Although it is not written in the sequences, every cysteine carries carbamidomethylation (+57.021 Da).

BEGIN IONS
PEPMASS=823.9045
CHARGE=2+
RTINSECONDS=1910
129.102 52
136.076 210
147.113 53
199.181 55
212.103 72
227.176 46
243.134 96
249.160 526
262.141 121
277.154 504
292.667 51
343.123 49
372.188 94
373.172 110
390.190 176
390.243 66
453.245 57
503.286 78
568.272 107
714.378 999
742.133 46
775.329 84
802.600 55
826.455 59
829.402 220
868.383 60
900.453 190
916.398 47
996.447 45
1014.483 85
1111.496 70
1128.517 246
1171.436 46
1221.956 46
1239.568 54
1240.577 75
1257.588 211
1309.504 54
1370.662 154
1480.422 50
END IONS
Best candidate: YLLENNADPNIQDK
Conf.: almost certain
PTMs: none; Chemical formula: C71H111N19O26; Monoisotopic mass: 1645.7948 Da; Explained intensity: 85%; Bond coverage: 11 of 13; Observed mass: 1645.794 Da
Matched peaks:
129.102 → y1-18
136.076 → imm. Y
147.113 → y1
199.181 → int(LL-28)
212.103 → int(PN)
227.176 → int(LL)
243.134 → int(LE)
249.160 → a2
262.141 → y2
277.154 → b2
372.188 → y3-18
373.172 → y3-17
390.243 → b3
453.245 → int(PNIQ)
503.286 → y4
568.272 → int(PNIQD)
714.378 → y6
829.402 → y7
900.453 → y8
916.398 → b8-17
1014.483 → y9
1111.496 → y10-17
1128.517 → y10
1239.568 → y11-18
1240.577 → b11-17
1257.588 → b11
1370.662 → y12

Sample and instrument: Sample details: run type: standard. Fragmentation type: HCD. These are synthetic peptides, not a digest.